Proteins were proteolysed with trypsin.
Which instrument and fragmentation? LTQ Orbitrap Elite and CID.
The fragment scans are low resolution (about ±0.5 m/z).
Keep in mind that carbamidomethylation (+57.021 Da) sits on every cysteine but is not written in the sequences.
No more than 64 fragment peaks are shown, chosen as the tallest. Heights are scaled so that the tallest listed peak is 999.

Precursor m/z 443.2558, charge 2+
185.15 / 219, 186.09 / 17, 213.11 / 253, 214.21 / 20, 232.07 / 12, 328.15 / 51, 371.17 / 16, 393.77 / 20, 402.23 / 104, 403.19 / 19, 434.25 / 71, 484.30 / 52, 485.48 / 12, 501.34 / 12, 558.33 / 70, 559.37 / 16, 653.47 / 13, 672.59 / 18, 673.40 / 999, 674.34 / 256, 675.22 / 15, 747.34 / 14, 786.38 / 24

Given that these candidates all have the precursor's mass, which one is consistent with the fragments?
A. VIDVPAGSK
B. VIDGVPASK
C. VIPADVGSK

Choice B, VIDGVPASK. The matched b and y ions number 6 for A, 9 for B and 4 for C.

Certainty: high, 99%
Assigned peaks:
185.15 a2
213.11 b2
328.15 b3
402.23 y4
403.19 y4+i
434.25 precursor-H2O(2+)
558.33 y6
559.37 y6+i
673.40 y7
674.34 y7+i
786.38 y8